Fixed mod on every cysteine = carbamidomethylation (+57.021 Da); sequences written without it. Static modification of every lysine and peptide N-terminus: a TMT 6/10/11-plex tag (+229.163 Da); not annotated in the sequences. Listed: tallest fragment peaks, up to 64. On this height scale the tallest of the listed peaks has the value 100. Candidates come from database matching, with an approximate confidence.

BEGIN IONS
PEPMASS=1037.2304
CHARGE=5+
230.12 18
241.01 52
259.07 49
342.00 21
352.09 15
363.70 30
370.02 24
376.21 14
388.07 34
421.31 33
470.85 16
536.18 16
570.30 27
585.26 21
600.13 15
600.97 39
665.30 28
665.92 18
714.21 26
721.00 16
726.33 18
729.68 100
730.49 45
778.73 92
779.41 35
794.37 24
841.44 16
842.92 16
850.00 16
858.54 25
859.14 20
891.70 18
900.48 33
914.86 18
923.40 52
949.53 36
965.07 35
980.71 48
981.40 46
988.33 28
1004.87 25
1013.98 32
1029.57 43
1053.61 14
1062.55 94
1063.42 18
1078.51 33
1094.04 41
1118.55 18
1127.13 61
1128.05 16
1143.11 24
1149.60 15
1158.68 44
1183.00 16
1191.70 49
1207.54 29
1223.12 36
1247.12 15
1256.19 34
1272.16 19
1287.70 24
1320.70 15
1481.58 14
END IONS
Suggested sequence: SAAGS[Phospho]EKEEEPEDEEEEEEEEEYDEEEEEEDDDRPPK
Posterior probability: 0.75
Runners-up: S[Phospho]AAGSEKEEEPEDEEEEEEEEEYDEEEEEEDDDRPPK - 0.25
The doubt is over which residue is modified.
Protein's organism: Homo sapiens; Observed mass: 5181.116 Da
Fragment ions (first sequence): {"363.70": "y(4)++", "376.21": "y(1)", "388.07": "b(2)", "421.31": "y(5)++", "536.18": "b(7)-H3PO4++ or y(7)++", "570.30": "y(3)", "585.26": "b(5)-H3PO4 or b(7)++", "600.97": "b(8)-H3PO4++ or y(8)++", "714.21": "b(9)++ or b(6)-H3PO4", "726.33": "y(4)", "778.73": "b(11)-H3PO4++ or b(10)++", "794.37": "b(6)-H2O or y(11)++", "841.44": "y(5)", "842.92": "b(12)-H3PO4++", "859.14": "y(12)++", "900.48": "b(13)-H3PO4++", "923.40": "y(13)++", "949.53": "b(13)++", "965.07": "b(14)-H3PO4++", "1013.98": "b(14)++", "1029.57": "b(15)-H3PO4++", "1062.55": "y(15)++", "1078.51": "b(15)++", "1094.04": "b(16)-H3PO4++", "1127.13": "y(16)++", "1143.11": "b(16)++", "1158.68": "b(17)-H3PO4++", "1191.70": "y(17)++", "1207.54": "b(17)++", "1223.12": "b(18)-H3PO4++", "1256.19": "y(18)++", "1272.16": "b(18)++", "1287.70": "b(19)-H3PO4++", "1320.70": "y(19)++", "1481.58": "b(22)-H3PO4++"}

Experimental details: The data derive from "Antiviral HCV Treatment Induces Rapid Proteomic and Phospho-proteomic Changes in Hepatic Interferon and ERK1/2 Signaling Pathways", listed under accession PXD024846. Taxonomy: Homo sapiens. Experimental condition: material: liver biopsy; clinical group: chronic hepatitis C virus infection; treatment: before and after direct-acting antiviral therapy mixed in TMT plex. Tandem mass spectra were obtained on Orbitrap Fusion. Low-resolution MS/MS; allow 0.5 m/z on fragment masses.